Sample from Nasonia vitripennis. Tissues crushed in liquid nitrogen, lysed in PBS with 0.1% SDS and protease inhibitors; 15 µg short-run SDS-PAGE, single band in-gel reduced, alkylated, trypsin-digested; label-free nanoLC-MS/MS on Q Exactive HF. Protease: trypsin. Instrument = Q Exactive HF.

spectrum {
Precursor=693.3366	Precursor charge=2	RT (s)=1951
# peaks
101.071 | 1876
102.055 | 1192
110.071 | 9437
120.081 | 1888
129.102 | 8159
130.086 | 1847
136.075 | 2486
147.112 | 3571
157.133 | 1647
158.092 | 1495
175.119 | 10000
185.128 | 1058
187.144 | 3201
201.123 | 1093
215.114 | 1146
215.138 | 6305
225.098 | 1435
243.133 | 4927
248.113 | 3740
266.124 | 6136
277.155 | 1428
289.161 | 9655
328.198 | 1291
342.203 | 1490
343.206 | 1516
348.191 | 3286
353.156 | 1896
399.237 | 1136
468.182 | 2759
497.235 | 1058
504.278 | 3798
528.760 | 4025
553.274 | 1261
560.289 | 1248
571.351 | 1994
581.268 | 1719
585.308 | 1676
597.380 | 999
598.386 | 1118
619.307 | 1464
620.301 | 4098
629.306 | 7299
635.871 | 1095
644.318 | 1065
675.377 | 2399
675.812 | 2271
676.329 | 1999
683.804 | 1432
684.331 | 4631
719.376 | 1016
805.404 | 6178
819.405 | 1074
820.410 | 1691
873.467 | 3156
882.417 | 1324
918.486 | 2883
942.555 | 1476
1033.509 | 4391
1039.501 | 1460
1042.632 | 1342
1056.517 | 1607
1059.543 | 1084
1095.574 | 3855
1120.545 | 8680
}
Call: GAHSDISVDSIER
Match confidence: firm
PTMs: none | Calculated monoisotopic mass: 1384.6583 Da | Share of listed intensity explained: 54% | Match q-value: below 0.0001 | Precursor neutral mass: 1384.659 Da | Order not fixed by the main ion series: G1-A2, S7-V8, S10-E12
Assignments: 175.119 [y1], 504.278 [y4], 619.307 [y5], 805.404 [y7], 918.486 [y8], 1033.509 [y9], 1120.545 [y10], 629.306 [y11++], 266.124 [b3], 353.156 [b4], 468.182 [b5], 581.268 [b6], 158.092 [y1-NH3], 399.237 [y3-H2O], 620.301 [y11-H2O++], 248.113 [b3-H2O], 101.071 [a2], 553.274 [a6], 684.331 [parent-H2O++], 201.123 [int IS], 215.138 [int IE-CO], 225.098 [int HS], 243.133 [int IE], 102.055 [immonium E], 110.071 [immonium H]